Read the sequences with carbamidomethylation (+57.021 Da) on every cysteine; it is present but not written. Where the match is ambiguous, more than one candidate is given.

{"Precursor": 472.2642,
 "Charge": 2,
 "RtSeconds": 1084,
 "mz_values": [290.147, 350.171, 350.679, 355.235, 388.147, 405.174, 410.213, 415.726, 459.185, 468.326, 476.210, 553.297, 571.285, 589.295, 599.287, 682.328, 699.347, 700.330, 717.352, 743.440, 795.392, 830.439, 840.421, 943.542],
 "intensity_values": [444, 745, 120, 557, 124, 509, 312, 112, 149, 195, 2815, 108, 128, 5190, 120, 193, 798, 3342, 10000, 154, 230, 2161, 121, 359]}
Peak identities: 290.15 y2+ +DR | 405.17 y3+ +D | 476.21 y4+ +A | 589.30 y5+ +I | 717.35 y6+ +Q | 830.44 y7+ +L | 415.73 y7++ | 355.24 b3+ +LLQ | 388.15 y3-NH3+ | 459.19 y4-NH3+ | 571.29 y5-H2O+ | 699.35 y6-H2O+ | 700.33 y6-NH3+
Possible sequences: {"LLQIADDR": 0.99}
Elemental formula: C40H70N12O14 | Precursor error: +0.4 ppm | Matched intensity: 91% | Residues the ladder does not order: D7-R8

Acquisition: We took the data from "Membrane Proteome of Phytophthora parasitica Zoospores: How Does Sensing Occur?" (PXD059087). The analysed material came from Phytophthora nicotianae. Sample details: material: zoospore cell body membrane fraction; time: zoospore stage; medium: V8 liquid medium, then 2% water agar for 7 days, zoospores released in water; extract: membrane-enriched (Mem-PER), SDS-PAGE gel band in-gel tryptic digest. enzyme=trypsin. The instrument used was timsTOF Pro.